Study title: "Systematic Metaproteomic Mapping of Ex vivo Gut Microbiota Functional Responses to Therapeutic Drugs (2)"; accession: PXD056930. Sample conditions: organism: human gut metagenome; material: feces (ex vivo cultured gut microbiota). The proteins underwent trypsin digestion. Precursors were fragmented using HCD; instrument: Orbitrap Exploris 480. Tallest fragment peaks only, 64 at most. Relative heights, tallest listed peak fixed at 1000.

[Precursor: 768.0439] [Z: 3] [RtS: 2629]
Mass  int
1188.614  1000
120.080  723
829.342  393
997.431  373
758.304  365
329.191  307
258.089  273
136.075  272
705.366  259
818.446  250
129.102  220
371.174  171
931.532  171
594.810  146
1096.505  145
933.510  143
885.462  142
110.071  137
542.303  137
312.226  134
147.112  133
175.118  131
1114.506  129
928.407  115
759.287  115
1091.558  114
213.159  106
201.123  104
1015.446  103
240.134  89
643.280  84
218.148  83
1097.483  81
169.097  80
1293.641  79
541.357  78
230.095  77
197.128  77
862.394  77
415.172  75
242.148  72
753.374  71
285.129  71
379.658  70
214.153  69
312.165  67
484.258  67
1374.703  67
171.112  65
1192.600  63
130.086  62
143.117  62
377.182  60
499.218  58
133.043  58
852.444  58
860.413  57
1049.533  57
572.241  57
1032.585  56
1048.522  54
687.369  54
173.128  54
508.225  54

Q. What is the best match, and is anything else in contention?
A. HFADTADAVSVPC[Carbamidomethyl]ILYNVPGR
Estimated confidence: confident

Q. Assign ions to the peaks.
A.
y10: 1188.614
Imm-F: 120.080
b8: 829.342
b10-H2O: 997.431
b7: 758.304
y3: 329.191
internal-PC[Carbamidomethyl]: 258.089
Imm-Y: 136.075
y6: 705.366
y7: 818.446
internal-PC[Carbamidomethyl]I: 371.174
y8: 931.532
y10++: 594.810
b11-H2O: 1096.505
Imm-H: 110.071
y5: 542.303
y1: 175.118
b11: 1114.506
b9: 928.407
y9: 1091.558
b10: 1015.446
b6: 643.280
internal-PC[Carbamidomethyl]-CO: 230.095
internal-VP: 197.128
b8++: 415.172
b2: 285.129
b7++: 379.658
y3-NH3: 312.165
internal-PC[Carbamidomethyl]IL: 484.258
y12: 1374.703
internal-AV: 171.112
internal-AV-CO: 143.117
internal-YNV: 377.182
b10-H2O++: 499.218
Imm-C(cam): 133.043
b5: 572.241
b10++: 508.225

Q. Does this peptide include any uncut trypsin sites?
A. No site was missed.